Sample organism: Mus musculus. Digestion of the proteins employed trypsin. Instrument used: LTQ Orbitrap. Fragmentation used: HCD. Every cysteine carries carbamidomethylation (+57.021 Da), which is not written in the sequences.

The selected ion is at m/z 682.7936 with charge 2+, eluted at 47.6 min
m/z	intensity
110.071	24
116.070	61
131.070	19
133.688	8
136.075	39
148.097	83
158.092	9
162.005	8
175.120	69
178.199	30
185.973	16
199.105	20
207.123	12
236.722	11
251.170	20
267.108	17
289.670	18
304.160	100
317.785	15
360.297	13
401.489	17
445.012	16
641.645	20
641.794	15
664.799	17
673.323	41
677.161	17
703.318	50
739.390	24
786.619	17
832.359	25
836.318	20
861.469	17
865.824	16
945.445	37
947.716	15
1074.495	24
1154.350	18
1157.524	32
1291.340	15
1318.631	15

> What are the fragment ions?
y1 (175.12) | y2 (304.16) | y5 (703.32) | y6 (832.36) | y7 (945.45) | y8 (1074.50) | y1-17 (158.09) | y9-64 (1157.52) | a1 (116.07) | imm(H) (110.07)

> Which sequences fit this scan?
#1 (me2)-DM(ox)ELEHFDER 90%

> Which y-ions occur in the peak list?
y1, y2, y5, y6, y7 and y8.

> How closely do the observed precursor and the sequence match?
theoretical_mz=682.7930; error=+0.9 ppm.